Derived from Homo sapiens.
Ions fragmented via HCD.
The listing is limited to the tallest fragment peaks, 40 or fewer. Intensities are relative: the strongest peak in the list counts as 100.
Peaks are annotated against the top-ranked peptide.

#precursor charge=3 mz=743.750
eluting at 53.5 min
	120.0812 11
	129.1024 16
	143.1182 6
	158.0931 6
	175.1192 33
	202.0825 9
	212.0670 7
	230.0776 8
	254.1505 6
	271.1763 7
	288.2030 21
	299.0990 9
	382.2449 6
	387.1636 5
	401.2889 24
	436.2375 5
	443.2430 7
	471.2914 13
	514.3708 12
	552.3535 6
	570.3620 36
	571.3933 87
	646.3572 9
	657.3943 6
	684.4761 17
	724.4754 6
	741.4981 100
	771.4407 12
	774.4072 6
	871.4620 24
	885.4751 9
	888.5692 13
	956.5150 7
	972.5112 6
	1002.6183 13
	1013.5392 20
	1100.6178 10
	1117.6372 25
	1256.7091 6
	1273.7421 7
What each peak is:
175.1192 y1
288.2030 y2
401.2889 y3
514.3708 y4
571.3933 y5
684.4761 y6
741.4981 y7
888.5692 y8
1002.6183 y9
1117.6372 y10
1273.7421 y12
471.2914 b5
570.3620 b6
657.3943 b7
771.4407 b8
885.4751 b9
443.2430 b9^2
956.5150 b10
1013.5392 b11
158.0931 y1-NH3
271.1763 y2-NH3
724.4754 y7-NH3
1100.6178 y10-NH3
1256.7091 y12-NH3
871.4620 y17-NH3^2
382.2449 b4-H2O
552.3535 b6-H2O
202.0825 int. SN
230.0776 int. DN
387.1636 int. SNNA
120.0812 immonium F
What it could be: {"KGLTAVSNNAGVDNFGLGLLLR": "near certain, 99%"}
PTMs: none | Monoisotopic mass: 2228.2277 Da | Matched intensity: 89% | Protein's organism: Homo sapiens | Neutral mass: 2228.228 Da | Order taken from the database: K1-A5